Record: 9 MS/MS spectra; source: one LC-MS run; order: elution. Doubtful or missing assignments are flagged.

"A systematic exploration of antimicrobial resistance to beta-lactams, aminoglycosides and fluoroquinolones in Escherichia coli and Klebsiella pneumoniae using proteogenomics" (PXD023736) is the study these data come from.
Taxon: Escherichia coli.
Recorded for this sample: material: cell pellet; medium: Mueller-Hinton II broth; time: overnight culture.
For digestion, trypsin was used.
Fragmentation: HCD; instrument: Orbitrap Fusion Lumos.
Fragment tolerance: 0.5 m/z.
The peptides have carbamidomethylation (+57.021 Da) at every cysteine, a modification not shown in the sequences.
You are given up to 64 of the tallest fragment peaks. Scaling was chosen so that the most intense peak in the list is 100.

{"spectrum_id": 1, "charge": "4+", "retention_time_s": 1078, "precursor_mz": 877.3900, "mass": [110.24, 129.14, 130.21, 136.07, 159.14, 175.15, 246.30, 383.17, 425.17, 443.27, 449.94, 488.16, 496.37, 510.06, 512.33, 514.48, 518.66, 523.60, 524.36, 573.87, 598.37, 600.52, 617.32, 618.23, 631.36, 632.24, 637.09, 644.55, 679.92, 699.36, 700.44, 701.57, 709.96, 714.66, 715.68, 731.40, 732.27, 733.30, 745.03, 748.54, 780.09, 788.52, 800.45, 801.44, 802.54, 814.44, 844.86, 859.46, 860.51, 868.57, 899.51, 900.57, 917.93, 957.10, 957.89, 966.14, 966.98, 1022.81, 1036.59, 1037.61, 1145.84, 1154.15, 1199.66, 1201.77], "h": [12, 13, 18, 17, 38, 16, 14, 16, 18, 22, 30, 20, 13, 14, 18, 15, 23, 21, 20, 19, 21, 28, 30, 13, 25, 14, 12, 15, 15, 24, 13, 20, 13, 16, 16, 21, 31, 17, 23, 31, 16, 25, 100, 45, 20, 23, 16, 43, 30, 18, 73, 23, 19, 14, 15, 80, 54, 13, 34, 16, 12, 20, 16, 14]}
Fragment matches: y1 (175.15), y2 (246.30), y3 (383.17), y5 (598.37), y6 (699.36), y7 (800.45), y8 (899.51), y9 (1036.59), y10 (1199.66), y10^2 (600.52), y12^2 (701.57), y13^2 (745.03), y17^2 (966.14), b4 (488.16), b5 (617.32), b6 (731.40), b7 (859.46), b9^2 (573.87), b10^2 (631.36), b13^2 (788.52), b20^2 (1154.15), y17-H2O^2 (957.10), a1 (129.14), imm. H (110.24), imm. Y (136.07), imm. W (159.14), b5 isotope (618.23), y6 isotope (700.44), y7 isotope (801.44), b7 isotope (860.51), y8 isotope (900.57), y9 isotope (1037.61)
Candidates, best first:
- RMAEENKWTDNAEPTEDSSDYHVTTSQHAR via the M+1 peak [85%]
Modifications: none; Cleavages seen: 18 of 29; Stretches of unproven order: R1-E4, W8-T9, N11-E13, P14-D17, S19-D20, S26-Q27

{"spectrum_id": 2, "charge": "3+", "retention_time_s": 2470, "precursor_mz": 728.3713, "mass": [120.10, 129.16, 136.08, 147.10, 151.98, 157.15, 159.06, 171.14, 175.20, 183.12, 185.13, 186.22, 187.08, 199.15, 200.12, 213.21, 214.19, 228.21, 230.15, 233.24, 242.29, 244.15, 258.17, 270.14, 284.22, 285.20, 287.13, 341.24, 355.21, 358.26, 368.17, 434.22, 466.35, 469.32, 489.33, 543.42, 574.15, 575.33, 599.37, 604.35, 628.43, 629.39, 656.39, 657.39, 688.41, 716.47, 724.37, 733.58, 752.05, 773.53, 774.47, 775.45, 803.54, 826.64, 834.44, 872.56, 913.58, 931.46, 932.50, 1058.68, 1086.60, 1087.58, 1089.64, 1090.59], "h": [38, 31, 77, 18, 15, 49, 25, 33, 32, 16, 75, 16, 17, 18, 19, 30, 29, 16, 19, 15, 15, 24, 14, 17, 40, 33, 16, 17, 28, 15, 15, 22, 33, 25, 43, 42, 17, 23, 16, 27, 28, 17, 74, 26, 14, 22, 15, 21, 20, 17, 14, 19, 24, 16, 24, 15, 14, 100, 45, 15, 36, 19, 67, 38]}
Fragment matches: y1 (147.10), y5 (575.33), y7 (826.64), y9 (1086.60), y12^2 (716.47), y13^2 (752.05), b2 (185.13), b3 (284.22), b4 (355.21), y1-H2O (129.16), y2-H2O (258.17), a2 (157.15), imm. Y (136.08), y9 isotope (1087.58)
Candidates, best first:
- ALVAVNLASEEPYHNALN(+0.98)EK [50%]
- ALVAVNLASEEPYHN(+0.98)ALNEK [30%]
The site of the modification is ambiguous.

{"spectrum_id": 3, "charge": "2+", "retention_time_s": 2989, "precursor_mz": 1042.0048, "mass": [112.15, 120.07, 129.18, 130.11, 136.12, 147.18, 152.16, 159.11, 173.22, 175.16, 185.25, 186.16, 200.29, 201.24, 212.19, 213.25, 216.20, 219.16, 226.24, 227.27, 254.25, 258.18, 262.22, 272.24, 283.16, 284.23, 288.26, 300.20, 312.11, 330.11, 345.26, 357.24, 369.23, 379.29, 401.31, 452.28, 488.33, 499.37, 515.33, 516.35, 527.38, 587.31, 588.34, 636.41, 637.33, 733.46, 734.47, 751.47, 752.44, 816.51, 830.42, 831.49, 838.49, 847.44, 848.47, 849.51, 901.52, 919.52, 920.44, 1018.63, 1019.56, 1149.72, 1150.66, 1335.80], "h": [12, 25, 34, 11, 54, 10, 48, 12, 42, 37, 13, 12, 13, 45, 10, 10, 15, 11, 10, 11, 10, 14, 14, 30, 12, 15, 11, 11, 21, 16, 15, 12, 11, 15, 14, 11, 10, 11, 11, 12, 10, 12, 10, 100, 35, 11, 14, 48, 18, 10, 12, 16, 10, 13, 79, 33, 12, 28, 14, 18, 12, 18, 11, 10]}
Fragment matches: y1 (175.16), y3 (379.29), y6 (636.41), y7 (751.47), y8 (848.47), y9 (919.52), y10 (1018.63), y11 (1149.72), y13 (1335.80), b2 (201.24), b3 (272.24), y7-H2O (733.46), y7-NH3 (734.47), y8-NH3 (831.49), y9-H2O (901.52), b3-H2O (254.25), b4-H2O (401.31), b5-H2O (515.33), b5-NH3 (516.35), a2 (173.22), imm. F (120.07), y6 isotope (637.33), y7 isotope (752.44), y8 isotope (849.51), y9 isotope (920.44), y10 isotope (1019.56), y11 isotope (1150.66)
Candidates, best first:
- TVAFNTNGEMVAPN(+0.98)GSIGFR [95%]
Modifications: deamidation on N14; Precursor mass error: +5.3 ppm; Cleavages seen: 11 of 19; Stretches of unproven order: T1-V2, F4-N7, G8-E9, G15-I17, G18-F19

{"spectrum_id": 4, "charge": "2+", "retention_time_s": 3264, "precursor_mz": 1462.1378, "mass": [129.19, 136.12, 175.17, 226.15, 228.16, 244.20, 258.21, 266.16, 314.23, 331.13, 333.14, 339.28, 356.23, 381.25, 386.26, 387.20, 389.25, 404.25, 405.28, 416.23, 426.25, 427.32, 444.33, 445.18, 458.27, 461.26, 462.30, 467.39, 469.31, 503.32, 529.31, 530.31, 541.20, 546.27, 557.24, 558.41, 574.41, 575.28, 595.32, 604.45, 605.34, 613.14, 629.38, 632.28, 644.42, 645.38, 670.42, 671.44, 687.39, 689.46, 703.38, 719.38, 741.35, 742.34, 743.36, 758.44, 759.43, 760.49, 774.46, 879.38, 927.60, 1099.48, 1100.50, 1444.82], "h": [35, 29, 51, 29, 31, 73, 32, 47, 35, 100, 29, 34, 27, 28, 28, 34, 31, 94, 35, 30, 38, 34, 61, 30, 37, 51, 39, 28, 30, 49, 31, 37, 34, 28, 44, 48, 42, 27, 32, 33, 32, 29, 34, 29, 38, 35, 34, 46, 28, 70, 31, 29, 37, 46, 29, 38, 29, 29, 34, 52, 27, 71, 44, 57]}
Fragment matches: y2 (244.20), y3 (404.25), y4 (503.32), y5 (632.28), y6 (719.38), y7 (879.38), y9 (1099.48), b3 (331.13), b4 (444.33), b5 (558.41), y1-H2O (129.19), y2-H2O (226.15), y3-H2O (386.26), b4-H2O (426.25), a2 (175.17), a4 (416.23), a5 (530.31), imm. Y (136.12), y3 isotope (405.28), y9 isotope (1100.50)
Candidates, best first:
- MAQLNSQNGVWSCTFVGYCSEVCPK via the M+1 peak [60%]
- MAQLNSQN(+0.98)GVWSCTFVGYCSEVCPK [25%]
The extra dalton could be deamidation or an isotope peak.

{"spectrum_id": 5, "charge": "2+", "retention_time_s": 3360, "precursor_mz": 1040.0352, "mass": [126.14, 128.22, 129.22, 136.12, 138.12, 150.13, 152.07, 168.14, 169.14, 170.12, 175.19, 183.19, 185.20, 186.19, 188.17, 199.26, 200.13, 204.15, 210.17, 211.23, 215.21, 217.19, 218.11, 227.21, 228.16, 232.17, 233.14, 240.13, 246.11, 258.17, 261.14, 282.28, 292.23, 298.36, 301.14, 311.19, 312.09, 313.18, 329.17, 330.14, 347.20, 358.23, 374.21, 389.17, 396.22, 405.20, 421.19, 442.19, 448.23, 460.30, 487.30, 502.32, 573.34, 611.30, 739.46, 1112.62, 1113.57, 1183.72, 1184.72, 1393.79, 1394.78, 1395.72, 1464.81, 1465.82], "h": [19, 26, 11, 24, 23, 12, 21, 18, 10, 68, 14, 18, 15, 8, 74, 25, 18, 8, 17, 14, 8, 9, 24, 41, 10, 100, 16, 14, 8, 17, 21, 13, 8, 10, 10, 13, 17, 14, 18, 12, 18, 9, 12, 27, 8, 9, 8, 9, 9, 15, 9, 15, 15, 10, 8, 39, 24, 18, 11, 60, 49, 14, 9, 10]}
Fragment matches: y1 (175.19), y2 (232.17), y3 (347.20), y4 (448.23), y5 (611.30), y6 (739.46), y9 (1112.62), y10 (1183.72), y12 (1393.79), y13 (1464.81), b2 (227.21), b3 (358.23), b4 (487.30), y2-NH3 (215.21), y3-H2O (329.17), a2 (199.26), imm. Y (136.12), y9 isotope (1113.57), y10 isotope (1184.72), y12 isotope (1394.78), y13 isotope (1465.82)
Candidates, best first:
- ILMEQAPIAPIYQYTN(+0.98)GR [98%]
Modifications: deamidation on N16; Precursor mass error: +2.5 ppm; Cleavages seen: 13 of 17; Stretches of unproven order: P7-I8, P10-Y12

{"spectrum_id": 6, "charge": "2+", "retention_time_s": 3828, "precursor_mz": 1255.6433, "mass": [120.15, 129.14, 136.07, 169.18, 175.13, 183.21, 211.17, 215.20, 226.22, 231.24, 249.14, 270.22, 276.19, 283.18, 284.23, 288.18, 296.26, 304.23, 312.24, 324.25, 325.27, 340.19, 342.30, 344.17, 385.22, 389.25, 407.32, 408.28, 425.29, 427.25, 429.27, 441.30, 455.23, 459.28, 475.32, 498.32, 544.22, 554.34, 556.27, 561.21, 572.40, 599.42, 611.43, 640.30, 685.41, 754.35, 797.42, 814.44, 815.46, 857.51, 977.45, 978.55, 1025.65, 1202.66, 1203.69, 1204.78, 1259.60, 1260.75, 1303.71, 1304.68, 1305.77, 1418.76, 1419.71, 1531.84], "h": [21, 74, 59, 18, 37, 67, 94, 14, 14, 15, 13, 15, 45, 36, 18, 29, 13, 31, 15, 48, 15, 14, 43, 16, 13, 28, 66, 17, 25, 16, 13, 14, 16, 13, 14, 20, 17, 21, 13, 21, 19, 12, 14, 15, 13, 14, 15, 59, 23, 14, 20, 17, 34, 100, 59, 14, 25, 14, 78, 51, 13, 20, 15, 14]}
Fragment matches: y1 (175.13), y2 (304.23), y5 (561.21), y8 (814.44), y9 (977.45), y12 (1202.66), y13 (1303.71), y14 (1418.76), y15 (1531.84), b2 (276.19), b3 (407.32), b8 (978.55), y8-NH3 (797.42), b3-H2O (389.25), b5-H2O (599.42), y5-NH3 or y11-H2O^2 (544.22), imm. Y (136.07), b3 isotope (408.28), y8 isotope (815.46), y12 isotope (1203.69), y13 isotope (1304.68), y14 isotope (1419.71)
Candidates, best first:
- FKMPIITFIDTPGAYPGVGAEER via the M+1 peak [99%]
Modifications: none; Cleavages seen: 11 of 22; Stretches of unproven order: F1-K2, P4-F8, P12-A14, P16-V18, G19-E21

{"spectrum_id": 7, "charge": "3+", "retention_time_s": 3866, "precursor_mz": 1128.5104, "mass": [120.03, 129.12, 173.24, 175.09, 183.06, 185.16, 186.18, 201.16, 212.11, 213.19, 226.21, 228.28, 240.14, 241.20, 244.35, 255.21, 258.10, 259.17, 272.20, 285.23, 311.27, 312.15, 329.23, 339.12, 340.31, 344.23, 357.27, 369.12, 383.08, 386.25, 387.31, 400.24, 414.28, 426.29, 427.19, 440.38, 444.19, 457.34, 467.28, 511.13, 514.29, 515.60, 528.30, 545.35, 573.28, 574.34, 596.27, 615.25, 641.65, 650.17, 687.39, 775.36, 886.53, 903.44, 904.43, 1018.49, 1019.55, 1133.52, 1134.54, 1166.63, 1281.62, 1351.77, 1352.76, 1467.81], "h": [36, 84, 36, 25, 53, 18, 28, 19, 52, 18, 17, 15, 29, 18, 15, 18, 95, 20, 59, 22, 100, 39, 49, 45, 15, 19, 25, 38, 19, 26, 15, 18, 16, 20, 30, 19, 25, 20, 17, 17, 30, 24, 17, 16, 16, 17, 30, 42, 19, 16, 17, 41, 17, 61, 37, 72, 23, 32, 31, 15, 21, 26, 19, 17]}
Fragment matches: y1 (175.09), y2 (272.20), y3 (386.25), y4 (457.34), y5 (514.29), y6 (615.25), y7 (775.36), y8 (903.44), y9 (1018.49), y10 (1133.52), b2 (201.16), b3 (258.10), b4 (357.27), y2-NH3 (255.21), b2-H2O (183.06), b3-H2O (240.14), b4-H2O (339.12), b5-H2O (467.28), b6-H2O (596.27), a2 (173.24), a4 (329.23), imm. F (120.03), y8 isotope (904.43), y9 isotope (1019.55)
Candidates, best first:
- EAGVQEADFLANVDKLSEDAFDDQCTGANPR via the M+1 peak [85%]
Modifications: only the fixed ones; Cleavages seen: 13 of 30; Stretches of unproven order: E1-A2, Q5-F21

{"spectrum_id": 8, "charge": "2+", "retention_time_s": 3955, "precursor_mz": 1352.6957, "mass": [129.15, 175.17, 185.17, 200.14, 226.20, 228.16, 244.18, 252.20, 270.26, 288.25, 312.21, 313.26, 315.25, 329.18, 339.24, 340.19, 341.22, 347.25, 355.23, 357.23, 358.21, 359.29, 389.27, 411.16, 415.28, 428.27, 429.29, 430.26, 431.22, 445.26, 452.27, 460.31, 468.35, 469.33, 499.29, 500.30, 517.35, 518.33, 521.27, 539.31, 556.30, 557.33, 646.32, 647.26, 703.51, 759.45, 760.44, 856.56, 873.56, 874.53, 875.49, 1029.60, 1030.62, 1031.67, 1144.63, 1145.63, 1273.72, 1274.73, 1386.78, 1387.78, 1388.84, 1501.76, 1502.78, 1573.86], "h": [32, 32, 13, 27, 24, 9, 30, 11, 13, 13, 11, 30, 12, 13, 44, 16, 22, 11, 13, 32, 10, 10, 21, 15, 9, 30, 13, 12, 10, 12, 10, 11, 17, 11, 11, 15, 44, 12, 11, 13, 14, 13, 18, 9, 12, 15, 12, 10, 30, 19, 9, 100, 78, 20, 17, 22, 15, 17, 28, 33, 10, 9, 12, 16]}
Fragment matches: y1 (175.17), y2 (288.25), y3 (389.27), y4 (517.35), y5 (646.32), y6 (759.45), y7 (873.56), y9 (1029.60), y10 (1144.63), y11 (1273.72), y12 (1386.78), y13 (1501.76), b2 (244.18), b3 (357.23), b4 (428.27), b5 (556.30), b6 (703.51), y2-H2O (270.26), y4-H2O (499.29), y4-NH3 (500.30), y7-NH3 (856.56), b2-H2O (226.20), b3-H2O (339.24), b4-NH3 (411.16), b5-NH3 (539.31), a3 (329.18), b3 isotope (358.21), y4 isotope (518.33), y5 isotope (647.26), y9 isotope (1030.62)
Candidates, best first:
- DKLAQFTSLQADLEN(+0.98)GVNLEQTIR [90%]
Modifications: deamidation on N15; Precursor mass error: +2.0 ppm; Cleavages seen: 17 of 23; Stretches of unproven order: D1-K2, T7-A11, G16-V17

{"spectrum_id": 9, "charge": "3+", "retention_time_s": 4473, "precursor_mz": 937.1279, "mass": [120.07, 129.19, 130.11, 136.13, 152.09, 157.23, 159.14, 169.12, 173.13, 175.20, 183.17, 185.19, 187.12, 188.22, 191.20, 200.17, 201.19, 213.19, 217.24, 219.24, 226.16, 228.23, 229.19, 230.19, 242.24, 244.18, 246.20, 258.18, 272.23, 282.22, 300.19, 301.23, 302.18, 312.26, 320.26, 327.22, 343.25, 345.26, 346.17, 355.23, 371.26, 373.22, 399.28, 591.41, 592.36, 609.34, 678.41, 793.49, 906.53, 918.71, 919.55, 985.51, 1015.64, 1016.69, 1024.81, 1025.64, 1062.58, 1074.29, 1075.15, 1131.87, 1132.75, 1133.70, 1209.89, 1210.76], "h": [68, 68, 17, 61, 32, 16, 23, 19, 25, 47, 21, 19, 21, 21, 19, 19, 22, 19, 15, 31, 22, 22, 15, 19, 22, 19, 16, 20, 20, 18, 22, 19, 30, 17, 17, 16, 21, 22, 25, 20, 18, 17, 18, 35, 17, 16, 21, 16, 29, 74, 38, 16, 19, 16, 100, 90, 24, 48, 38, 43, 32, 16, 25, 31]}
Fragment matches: y1 (175.20), y4 (591.41), y16^2 (918.71), y18^2 (1024.81), y19^2 (1074.29), y20^2 (1131.87), y22^2 (1209.89), b2 (219.24), b3 (320.26), y9-H2O (1062.58), b2-H2O (201.19), b3-H2O (302.18), b4-H2O (373.22), a2 (191.20), imm. F (120.07), imm. Y (136.13), y4 isotope (592.36)
Candidates, best first:
- FATAGVDVPDSVFYTSAMATADFLRR via the M+1 peak [90%]
Modifications: none; Cleavages seen: 9 of 25; Stretches of unproven order: F1-A2, G5-V6, P9-D10, S11-D22, F23-R25